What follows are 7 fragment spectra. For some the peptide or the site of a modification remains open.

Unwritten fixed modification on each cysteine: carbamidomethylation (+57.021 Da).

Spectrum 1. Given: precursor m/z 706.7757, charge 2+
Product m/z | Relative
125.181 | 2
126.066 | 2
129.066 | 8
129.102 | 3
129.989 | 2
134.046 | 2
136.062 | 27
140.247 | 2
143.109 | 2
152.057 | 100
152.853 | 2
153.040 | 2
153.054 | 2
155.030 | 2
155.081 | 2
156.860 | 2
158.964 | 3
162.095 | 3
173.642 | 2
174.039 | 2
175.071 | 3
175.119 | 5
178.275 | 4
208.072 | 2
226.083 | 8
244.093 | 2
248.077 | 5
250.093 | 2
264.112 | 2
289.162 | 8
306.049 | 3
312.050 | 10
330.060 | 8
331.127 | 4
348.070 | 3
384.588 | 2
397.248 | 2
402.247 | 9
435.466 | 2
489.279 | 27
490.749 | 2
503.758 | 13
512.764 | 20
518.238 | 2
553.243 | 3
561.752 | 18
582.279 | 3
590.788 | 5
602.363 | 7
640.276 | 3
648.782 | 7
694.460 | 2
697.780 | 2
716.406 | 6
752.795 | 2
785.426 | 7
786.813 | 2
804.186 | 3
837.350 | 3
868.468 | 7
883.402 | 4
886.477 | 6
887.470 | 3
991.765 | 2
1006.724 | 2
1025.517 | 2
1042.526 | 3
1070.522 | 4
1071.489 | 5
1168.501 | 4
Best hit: SSS[+79.9663]STS[+79.9663]NLSLNR (confidence 70%); S[+79.9663]SSSTS[+79.9663]NLSLNR (confidence 10%); SS[+79.9663]SSTS[+79.9663]NLSLNR (confidence 10%); SSSS[+79.9663]TS[+79.9663]NLSLNR (confidence 5%)
Positional isomers that this scan does not fully resolve.
Assignments, assuming the first:
y4	489.279
y3	402.247
y2	289.162
y5	602.363
y7-H3PO4	785.426
y6	716.406
y8-H3PO4	886.477
y9	1071.489
y1	175.119
y7	883.402
b4-H3PO4	331.127
b2	175.071
y8-H3PO4 M+1	887.470
b3-H3PO4	244.093

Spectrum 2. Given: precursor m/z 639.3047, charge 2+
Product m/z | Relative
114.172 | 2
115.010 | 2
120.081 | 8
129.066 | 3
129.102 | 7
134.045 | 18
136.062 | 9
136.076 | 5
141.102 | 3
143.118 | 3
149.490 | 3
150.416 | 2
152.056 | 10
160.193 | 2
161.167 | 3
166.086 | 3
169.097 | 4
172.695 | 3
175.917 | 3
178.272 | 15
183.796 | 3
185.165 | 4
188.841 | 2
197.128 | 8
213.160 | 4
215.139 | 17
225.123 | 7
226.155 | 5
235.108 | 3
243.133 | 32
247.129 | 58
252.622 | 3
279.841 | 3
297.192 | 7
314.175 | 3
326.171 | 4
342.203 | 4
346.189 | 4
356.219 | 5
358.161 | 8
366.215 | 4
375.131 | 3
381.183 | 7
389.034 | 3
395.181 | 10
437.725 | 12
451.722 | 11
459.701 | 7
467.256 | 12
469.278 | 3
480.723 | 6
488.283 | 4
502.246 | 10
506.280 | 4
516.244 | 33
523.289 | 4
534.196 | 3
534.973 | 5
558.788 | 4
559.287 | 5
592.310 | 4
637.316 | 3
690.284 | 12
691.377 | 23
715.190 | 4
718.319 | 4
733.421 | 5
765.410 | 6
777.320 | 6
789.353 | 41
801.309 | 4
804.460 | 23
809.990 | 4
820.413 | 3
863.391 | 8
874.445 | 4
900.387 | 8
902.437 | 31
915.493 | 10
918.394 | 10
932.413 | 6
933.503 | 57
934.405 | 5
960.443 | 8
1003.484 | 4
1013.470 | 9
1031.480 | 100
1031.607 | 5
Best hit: APKS[+79.9663]PEVIEID (confidence 99%)
Assignments:
b9	1031.480
y2	247.129
b9-H3PO4	933.503
b7	789.353
b9++	516.244
int. IE	243.133
b8	902.437
b7-H3PO4	691.377
b8-H3PO4	804.460
y1	134.045
int. IE-CO	215.139
b9-H3PO4++	467.256
b6	690.284
b8++	451.722
b7++	395.181
b9-H2O	1013.470
y3-H2O	358.161
b3	297.192
int. IE-H2O	225.123
int. PK	226.155
int. IEI	356.219
b4-H3PO4	366.215
int. PEV	326.171
int. VI	213.160
a8	874.445
int. EVI	342.203
int. PKS[+79.9663]PEV	718.319
b7-H3PO4++	346.189
b2	169.097
int. VI-CO	185.165
a9	1003.484
b6-H3PO4	592.310
a2	141.102

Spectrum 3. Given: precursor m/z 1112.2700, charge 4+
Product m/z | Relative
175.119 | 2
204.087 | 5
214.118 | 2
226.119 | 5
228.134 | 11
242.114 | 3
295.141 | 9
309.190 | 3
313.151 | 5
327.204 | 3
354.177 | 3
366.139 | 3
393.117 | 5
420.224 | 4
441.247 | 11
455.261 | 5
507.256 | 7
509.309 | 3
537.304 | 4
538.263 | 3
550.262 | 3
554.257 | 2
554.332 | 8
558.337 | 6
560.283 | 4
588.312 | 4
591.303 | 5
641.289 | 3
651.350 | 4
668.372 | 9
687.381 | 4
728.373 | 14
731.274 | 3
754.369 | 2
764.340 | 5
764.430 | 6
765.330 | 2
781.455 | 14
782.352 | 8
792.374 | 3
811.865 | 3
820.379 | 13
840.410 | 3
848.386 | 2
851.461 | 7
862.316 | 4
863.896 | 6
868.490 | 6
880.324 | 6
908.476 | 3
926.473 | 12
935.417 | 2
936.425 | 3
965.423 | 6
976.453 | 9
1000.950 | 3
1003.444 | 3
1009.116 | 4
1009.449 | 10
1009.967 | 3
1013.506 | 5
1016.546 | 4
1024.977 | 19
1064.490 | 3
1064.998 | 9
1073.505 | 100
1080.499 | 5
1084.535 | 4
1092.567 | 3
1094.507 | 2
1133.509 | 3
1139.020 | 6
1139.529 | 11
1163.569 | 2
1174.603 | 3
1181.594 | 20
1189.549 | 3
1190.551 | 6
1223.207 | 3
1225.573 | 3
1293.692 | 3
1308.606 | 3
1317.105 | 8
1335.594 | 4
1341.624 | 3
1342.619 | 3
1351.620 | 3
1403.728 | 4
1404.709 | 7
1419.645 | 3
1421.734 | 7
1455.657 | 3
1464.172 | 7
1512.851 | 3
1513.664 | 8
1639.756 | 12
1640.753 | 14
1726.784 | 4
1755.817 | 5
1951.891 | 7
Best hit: INVNINLSGPSPSQPQS[+79.9663]PSATMPPPQSPSNCPASPTPAHFEK (confidence 90%); INVNINLSGPSPSQPQSPS[+79.9663]ATMPPPQSPSNCPASPTPAHFEK (confidence 5%)
Positional isomers that this scan does not fully resolve.
Assignments, assuming the first:
y20++	1073.505
y11	1181.594
y19++	1024.977
b7	781.455
y15 M+1	1640.753
y6	728.373
y15++	820.379
y15	1639.756
y8	926.473
y21++ M+1	1139.529
b4	441.247
b2	228.134
y28+++ M+1	1009.449
int. PSQ-H2O	295.141
y20-NH3++	1064.998
y18++	976.453
b6	668.372
b5	554.332
y25++	1317.105
y28-H3PO4++	1464.172
y9++	507.256
b8-NH3	851.461
b14-NH3	1404.709
b14	1421.734
y18	1951.891
y21++	1139.020
y16++	863.896
b7-NH3	764.430
b8	868.490
int. QP	226.119
int. NINL	455.261
y11++	591.303
int. PSQ	313.151
int. PQS[+79.9663]	393.117
y9	1013.506
int. PPPQ	420.224
y28+++	1009.116
b6-NH3	651.350
y16	1726.784
b5-NH3	537.304
y4	560.283
b14-H2O	1403.728
y10	1084.535
b9-NH3	908.476
b3	327.204
y26-H3PO4++	1351.620
int. PSQPQ	538.263
y22++	1189.549
y13	1455.657
y25-NH3++	1308.606
b13	1293.692
y20-H2O++	1064.490
b11-NH3	1092.567
int. SGP	242.114
int. QPQ	354.177
y12 M+1	1342.619
y12	1341.624
b3-H2O	309.190
y15-NH3++	811.865
int. NV	214.118

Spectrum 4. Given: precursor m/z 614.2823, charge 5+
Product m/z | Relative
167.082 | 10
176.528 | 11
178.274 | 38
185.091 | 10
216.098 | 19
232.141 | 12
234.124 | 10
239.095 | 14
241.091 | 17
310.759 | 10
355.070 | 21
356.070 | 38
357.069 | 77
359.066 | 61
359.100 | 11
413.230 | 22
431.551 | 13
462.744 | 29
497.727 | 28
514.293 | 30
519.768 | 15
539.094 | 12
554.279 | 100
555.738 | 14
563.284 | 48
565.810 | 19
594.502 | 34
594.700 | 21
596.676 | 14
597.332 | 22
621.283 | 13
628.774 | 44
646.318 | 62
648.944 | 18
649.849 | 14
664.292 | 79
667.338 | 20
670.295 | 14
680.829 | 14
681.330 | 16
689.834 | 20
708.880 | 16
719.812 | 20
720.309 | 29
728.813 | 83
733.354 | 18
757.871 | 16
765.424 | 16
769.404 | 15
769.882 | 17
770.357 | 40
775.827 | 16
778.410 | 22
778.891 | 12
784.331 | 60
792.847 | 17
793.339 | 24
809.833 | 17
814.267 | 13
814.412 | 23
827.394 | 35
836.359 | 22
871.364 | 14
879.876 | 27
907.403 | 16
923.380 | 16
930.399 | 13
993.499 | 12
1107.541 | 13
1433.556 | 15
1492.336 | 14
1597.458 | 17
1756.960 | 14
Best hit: RRFS[+79.9663]IIAGGSPSSSQEAFDSHGNTEHGR (confidence 98%)
Assignments:
b10-H2O++	554.279
y13++	728.813
y12++	664.292
b12-H2O++	646.318
y14-NH3++	784.331
b10++	563.284
y11++	628.774
y7	770.357
b10-H3PO4++	514.293
b7++	462.744
y13-NH3++	720.309
y9++	497.727
y16++	879.876
y14++ M+1	793.339
y15++	836.359
y13-H2O++	719.812
b13-H2O++	689.834
int. SQ	216.098
b14-H2O++	733.354
y14++	792.847
b9++	519.768
y16-NH3++	871.364
b13-H3PO4++	649.849
b10-H2O	1107.541
y2	232.141
int. SP	185.091
int. SP-H2O	167.082

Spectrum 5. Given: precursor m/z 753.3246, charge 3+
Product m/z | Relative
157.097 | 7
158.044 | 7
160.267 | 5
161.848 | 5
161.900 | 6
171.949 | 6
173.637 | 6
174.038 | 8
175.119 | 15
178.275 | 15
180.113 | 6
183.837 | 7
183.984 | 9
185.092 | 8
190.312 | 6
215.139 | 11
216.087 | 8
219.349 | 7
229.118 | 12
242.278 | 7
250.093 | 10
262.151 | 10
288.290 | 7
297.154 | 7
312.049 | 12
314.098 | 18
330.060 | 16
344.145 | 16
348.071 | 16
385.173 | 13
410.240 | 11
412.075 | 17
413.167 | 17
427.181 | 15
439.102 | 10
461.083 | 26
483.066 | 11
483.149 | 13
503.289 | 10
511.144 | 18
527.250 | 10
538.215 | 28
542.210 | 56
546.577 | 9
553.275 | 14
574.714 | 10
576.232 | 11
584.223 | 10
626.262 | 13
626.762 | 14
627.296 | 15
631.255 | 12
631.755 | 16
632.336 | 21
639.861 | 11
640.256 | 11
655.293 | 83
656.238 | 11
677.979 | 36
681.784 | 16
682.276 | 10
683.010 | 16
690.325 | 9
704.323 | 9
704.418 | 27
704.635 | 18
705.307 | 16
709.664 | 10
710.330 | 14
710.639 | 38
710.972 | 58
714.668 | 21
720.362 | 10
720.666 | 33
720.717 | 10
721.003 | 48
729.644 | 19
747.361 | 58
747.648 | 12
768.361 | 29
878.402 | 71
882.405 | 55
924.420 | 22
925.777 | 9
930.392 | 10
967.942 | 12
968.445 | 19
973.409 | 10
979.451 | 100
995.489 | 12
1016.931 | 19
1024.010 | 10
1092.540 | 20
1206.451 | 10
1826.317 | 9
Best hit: AGPSSSKHS[+79.9663]CSLTMDEQLSR (confidence 40%); AGPSSS[+79.9663]KHSCSLTMDEQLSR (confidence 25%); AGPSSSKHSCS[+79.9663]LTMDEQLSR (confidence 20%); AGPSS[+79.9663]SKHSCSLTMDEQLSR (confidence 15%)
Positional isomers that this scan does not fully resolve.
Assignments, assuming the first:
y8	979.451
y7	878.402
y18+++ M+1	710.972
y6	747.361
precursor-H3PO4+++ M+1	721.003
y18+++	710.639
precursor-H3PO4+++	720.666
y16-H3PO4++	924.420
y5	632.336
y9	1092.540
y17++	1016.931
y19+++	729.644
y17-H3PO4++ M+1	968.445
b13-H2O++	681.784
b12-H2O++ M+1	631.755
y1	175.119
y17-H3PO4++	967.942
precursor-NH3+++	747.648
b12-H2O++	631.255
b12++	640.256
y4	503.289
y16++	973.409
b11-H2O++	574.714
y2	262.151
b13-NH3++	682.276

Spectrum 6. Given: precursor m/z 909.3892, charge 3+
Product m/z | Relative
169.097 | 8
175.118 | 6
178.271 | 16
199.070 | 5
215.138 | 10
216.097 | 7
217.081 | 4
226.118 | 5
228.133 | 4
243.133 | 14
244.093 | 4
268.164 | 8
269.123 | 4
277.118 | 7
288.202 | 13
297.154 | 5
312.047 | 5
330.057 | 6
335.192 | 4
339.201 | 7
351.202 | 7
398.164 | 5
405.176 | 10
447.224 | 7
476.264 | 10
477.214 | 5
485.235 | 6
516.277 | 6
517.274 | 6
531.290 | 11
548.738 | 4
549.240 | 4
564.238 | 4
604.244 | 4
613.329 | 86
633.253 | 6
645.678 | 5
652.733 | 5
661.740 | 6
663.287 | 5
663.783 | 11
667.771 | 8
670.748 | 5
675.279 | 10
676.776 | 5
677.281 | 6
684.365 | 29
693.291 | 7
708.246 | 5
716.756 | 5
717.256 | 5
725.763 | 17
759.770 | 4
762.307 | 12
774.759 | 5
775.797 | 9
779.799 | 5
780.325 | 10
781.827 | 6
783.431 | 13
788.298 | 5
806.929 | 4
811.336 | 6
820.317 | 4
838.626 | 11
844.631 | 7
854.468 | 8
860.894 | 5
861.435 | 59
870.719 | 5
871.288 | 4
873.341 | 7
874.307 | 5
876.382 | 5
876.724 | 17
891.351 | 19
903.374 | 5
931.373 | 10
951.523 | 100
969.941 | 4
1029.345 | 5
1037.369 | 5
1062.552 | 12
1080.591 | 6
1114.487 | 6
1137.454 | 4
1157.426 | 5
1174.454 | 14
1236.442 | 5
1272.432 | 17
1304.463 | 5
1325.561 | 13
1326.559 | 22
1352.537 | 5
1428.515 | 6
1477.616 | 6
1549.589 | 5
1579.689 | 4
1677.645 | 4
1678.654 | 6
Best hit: no reliable match

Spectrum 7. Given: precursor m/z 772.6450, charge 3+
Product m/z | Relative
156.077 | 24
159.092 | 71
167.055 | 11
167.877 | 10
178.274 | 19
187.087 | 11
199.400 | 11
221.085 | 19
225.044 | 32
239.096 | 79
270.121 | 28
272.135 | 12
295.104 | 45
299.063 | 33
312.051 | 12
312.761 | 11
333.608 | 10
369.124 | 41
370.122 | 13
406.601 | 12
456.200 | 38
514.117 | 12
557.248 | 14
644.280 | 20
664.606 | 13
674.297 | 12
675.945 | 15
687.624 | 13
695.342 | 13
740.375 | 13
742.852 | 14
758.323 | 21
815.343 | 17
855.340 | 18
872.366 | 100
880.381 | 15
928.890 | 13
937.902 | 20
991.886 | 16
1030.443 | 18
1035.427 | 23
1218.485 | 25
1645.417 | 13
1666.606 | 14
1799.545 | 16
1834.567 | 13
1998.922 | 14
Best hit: SAWNNQGNKS[+79.9663]NYGGNSTWGGH (confidence 85%); S[+79.9663]AWNNQGNKSNYGGNSTWGGH (confidence 10%)
Positional isomers that this scan does not fully resolve.
Assignments, assuming the first:
b8	872.366
imm(W)	159.092
y4	456.200
y3	270.121
y12-H3PO4	1218.485
y1	156.077
y10	1035.427
b7	758.323
y6	644.280
b8-NH3	855.340
y19-H3PO4++	1030.443
y8	815.343
y17-H3PO4++	880.381
y5	557.248

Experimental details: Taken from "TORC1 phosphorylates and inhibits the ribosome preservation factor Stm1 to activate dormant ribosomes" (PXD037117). Species listed for the study: Saccharomyces cerevisiae and Homo sapiens. Instrument for these spectra: Orbitrap Fusion Lumos.